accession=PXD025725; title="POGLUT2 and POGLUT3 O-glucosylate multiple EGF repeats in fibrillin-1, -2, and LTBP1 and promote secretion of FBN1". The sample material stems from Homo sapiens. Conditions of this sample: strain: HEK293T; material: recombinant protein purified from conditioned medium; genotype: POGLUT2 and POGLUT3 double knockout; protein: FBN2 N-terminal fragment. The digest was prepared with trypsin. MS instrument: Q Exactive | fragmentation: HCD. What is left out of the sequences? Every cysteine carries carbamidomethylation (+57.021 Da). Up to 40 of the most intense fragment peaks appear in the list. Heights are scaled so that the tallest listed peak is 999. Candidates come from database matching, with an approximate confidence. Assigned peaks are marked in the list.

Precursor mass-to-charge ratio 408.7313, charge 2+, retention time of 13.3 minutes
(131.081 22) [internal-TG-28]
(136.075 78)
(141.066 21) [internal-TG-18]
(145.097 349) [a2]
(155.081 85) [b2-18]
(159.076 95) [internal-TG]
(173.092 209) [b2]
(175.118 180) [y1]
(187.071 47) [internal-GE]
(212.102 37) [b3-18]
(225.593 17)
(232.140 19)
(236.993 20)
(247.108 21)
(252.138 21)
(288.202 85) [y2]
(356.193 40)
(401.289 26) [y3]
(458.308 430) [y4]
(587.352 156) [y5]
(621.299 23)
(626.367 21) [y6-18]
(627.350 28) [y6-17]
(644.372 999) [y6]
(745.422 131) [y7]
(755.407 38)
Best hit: ATGEGLIR
How sure: 0.99
Modified residues: none
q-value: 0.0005
Source protein: Calsyntenin-3 (CLSTN3, Q9BQT9)
Residues the ladder does not order: none